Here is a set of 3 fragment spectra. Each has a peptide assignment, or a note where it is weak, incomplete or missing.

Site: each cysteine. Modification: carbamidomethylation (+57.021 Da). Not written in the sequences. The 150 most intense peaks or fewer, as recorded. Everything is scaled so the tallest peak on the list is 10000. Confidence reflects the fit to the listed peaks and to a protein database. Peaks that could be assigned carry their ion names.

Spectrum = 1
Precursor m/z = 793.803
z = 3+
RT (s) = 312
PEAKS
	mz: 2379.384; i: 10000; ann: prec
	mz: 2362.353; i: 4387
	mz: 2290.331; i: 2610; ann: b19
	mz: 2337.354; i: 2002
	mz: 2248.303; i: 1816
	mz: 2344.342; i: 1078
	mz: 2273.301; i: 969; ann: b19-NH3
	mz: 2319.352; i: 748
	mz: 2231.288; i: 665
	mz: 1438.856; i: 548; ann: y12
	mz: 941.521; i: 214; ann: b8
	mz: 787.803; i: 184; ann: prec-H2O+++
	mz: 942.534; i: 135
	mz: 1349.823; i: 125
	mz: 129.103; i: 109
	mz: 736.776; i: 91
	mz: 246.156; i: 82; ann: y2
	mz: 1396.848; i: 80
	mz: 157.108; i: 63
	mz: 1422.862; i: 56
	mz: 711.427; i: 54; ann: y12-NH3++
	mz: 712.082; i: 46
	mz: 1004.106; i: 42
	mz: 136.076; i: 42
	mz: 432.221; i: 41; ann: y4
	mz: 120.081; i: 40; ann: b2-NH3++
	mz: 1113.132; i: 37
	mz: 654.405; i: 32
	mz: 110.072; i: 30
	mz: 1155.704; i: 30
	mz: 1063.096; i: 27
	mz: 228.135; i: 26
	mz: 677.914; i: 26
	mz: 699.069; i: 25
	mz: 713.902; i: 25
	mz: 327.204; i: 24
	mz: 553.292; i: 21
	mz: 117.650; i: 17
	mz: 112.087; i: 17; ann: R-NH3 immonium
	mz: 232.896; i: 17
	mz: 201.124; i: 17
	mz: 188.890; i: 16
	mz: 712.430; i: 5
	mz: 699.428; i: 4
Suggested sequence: RVTIMPKDIQLARRIRGERA
Est. probability: 0.60

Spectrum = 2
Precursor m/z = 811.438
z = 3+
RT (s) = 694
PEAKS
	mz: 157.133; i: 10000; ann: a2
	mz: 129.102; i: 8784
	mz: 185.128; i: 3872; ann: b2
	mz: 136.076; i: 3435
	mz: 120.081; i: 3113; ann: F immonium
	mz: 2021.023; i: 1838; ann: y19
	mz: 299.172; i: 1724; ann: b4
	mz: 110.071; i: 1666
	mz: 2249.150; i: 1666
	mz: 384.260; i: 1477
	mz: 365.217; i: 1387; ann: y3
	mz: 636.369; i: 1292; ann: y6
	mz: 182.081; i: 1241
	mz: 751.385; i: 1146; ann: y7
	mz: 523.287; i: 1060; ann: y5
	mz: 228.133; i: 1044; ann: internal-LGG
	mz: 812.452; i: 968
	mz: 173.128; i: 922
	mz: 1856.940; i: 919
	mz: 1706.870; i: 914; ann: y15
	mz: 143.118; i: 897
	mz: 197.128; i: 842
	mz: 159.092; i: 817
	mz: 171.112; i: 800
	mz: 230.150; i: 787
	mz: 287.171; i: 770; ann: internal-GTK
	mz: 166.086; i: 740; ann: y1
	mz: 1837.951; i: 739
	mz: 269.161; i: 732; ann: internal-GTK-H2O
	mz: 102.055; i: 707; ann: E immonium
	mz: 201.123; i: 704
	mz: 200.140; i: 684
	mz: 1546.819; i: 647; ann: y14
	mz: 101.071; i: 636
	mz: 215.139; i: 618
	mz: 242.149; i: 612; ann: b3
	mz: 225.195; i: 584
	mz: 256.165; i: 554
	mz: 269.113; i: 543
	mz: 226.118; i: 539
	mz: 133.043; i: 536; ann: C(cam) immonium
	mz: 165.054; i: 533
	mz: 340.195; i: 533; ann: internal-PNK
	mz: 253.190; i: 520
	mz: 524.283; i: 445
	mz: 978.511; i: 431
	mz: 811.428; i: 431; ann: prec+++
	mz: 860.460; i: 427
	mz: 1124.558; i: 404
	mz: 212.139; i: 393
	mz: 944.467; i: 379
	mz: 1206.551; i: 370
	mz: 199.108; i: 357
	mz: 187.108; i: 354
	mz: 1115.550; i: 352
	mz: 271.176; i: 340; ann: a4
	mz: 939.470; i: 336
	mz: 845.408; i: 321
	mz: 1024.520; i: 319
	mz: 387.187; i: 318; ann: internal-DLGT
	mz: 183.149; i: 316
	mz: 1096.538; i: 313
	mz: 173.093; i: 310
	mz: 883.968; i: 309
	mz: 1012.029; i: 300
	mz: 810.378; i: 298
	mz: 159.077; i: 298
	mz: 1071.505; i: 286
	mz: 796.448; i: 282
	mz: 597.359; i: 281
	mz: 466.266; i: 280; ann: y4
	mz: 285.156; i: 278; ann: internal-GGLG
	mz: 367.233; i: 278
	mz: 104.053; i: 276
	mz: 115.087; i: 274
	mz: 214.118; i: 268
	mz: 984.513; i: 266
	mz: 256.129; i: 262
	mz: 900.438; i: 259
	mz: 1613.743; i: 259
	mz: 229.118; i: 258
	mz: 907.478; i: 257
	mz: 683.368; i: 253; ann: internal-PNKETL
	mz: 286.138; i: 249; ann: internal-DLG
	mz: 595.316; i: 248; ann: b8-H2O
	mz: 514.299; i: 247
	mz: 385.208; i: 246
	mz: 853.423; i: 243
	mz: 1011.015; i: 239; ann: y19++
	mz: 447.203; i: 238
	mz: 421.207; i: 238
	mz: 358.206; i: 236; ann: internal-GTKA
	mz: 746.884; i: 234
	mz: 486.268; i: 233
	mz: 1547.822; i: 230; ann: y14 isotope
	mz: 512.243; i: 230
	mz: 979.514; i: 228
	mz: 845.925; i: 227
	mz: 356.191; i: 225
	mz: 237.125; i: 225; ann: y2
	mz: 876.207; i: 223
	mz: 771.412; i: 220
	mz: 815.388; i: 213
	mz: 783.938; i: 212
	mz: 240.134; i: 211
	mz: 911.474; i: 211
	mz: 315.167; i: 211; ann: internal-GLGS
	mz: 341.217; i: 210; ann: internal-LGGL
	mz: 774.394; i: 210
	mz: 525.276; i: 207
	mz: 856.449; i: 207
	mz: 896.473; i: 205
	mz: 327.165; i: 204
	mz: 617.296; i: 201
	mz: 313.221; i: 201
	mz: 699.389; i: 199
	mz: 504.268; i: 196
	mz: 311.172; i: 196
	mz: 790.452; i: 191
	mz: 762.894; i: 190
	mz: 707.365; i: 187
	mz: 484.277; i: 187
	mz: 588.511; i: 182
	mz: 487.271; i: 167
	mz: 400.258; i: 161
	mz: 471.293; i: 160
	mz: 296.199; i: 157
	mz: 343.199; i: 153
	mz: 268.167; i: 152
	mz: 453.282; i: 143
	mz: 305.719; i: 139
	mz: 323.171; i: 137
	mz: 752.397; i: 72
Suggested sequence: ALGGLGSGICPNKETLIDLGTKAF
Est. probability: 0.99
Modified residues: only the fixed ones
Calculated mass: 2431.2781 Da
Share of listed intensity explained: 42%
Organism: Mus musculus
Order not shown by the fragments: A1-L2, G6-I9, P11-I17

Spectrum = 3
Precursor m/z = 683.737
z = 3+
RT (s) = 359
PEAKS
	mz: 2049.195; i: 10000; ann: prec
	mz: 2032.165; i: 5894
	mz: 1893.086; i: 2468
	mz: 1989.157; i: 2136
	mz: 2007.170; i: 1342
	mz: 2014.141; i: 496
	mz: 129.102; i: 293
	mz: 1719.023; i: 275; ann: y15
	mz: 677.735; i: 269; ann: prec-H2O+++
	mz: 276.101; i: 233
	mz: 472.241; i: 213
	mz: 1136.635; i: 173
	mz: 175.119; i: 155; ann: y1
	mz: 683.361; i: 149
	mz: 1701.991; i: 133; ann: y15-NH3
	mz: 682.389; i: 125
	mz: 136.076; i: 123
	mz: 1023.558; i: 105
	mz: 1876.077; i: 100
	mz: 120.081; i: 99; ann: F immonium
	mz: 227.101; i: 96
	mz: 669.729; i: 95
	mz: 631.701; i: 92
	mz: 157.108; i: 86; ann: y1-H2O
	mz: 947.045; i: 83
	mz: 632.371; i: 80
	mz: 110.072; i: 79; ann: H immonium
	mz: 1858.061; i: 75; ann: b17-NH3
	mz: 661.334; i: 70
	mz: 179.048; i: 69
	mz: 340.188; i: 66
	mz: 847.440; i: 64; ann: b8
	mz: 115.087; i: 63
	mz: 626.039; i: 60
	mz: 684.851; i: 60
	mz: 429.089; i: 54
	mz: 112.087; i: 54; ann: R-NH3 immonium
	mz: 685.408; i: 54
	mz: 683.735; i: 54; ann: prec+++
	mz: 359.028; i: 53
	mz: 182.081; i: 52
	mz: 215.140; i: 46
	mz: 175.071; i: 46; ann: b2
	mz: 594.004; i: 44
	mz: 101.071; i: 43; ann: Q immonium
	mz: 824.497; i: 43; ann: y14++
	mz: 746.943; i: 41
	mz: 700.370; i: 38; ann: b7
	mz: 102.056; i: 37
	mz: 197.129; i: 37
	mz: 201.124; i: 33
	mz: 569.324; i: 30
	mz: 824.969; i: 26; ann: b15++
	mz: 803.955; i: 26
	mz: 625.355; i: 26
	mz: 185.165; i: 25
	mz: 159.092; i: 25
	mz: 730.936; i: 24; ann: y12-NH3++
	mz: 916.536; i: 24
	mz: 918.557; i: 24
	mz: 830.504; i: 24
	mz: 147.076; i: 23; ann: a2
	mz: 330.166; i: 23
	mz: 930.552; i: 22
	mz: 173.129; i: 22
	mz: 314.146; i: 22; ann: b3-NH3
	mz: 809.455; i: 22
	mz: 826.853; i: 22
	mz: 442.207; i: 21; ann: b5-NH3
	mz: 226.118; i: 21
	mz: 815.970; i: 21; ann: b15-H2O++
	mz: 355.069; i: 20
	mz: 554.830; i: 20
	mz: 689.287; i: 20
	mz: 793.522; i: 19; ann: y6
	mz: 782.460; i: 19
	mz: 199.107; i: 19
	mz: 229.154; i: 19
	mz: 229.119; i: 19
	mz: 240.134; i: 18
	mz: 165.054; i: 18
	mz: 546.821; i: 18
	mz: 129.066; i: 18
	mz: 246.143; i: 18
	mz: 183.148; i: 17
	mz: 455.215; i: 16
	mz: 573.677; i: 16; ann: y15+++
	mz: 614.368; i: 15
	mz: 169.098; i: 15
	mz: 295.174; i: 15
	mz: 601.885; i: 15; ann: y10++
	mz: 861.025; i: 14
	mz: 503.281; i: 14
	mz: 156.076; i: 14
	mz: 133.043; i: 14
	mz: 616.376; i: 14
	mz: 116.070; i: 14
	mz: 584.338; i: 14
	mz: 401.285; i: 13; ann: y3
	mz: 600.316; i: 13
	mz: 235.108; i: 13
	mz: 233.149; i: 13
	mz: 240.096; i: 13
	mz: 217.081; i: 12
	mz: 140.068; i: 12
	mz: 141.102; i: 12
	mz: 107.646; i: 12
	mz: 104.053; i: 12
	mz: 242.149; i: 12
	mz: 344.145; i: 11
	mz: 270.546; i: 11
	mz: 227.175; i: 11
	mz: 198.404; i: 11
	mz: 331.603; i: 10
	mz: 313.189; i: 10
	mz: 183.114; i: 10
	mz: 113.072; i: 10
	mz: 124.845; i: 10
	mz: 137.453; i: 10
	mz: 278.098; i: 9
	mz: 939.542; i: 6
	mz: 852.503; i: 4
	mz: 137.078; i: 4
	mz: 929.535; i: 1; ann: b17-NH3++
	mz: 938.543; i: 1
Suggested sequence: SSRAGLQFPVGRVHRLLR
Est. probability: 0.60

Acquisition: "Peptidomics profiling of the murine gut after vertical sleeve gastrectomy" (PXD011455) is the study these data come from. The sample under study is from Mus musculus. Proteolytic digestion was not part of the sample preparation. The instrument used was Q Exactive.